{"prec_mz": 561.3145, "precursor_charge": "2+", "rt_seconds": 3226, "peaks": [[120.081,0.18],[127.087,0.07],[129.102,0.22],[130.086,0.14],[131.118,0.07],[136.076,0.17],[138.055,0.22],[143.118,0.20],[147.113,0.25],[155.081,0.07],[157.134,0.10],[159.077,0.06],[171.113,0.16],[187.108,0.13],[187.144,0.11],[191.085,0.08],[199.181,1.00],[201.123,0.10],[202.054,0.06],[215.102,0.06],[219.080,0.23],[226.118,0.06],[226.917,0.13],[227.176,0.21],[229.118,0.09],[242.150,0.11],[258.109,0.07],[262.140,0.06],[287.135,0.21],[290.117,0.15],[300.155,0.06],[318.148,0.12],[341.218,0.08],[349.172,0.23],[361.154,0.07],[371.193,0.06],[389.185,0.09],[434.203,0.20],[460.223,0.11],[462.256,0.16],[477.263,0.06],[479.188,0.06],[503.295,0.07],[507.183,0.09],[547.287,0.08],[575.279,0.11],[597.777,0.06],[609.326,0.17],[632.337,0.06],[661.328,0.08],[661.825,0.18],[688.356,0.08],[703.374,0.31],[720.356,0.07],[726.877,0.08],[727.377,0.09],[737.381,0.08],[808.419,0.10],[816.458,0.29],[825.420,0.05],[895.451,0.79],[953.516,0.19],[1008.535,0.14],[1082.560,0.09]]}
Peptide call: IISAQFLSDK
Certainty: 0.99
Modifications: none
Theoretical neutral mass: 1120.6128 Da
Matched intensity: 45%
Cleavages seen: 9 of 9
Source protein: 1-phosphatidylinositol 4,5-bisphosphate phosphodiesterase (Q9NBA8)
Precursor neutral mass: 1120.614 Da
Assigned peaks: 147.113 -> y1, 262.140 -> y2, 349.172 -> y3, 462.256 -> y4, 609.326 -> y5, 737.381 -> y6, 808.419 -> y7, 895.451 -> y8, 1008.535 -> y9, 227.176 -> b2, 129.102 -> y1-H2O, 130.086 -> y1-NH3, 720.356 -> y6-NH3, 199.181 -> a2, 287.135 -> SAQ internal, 434.203 -> SAQF internal, 120.081 -> F immonium

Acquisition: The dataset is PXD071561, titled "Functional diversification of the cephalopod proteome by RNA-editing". Taxon: Doryteuthis pealeii. Multi-protease digestion; acetyl-lysine, ADP-ribosylation remnant (snake venom phosphodiesterase) and ubiquitin remnant enrichments with matching abundance runs; LC-MS/MS on an Orbitrap Exploris 480. The digestion used trypsin. The spectra come from Orbitrap Exploris 480, and fragmentation was by HCD.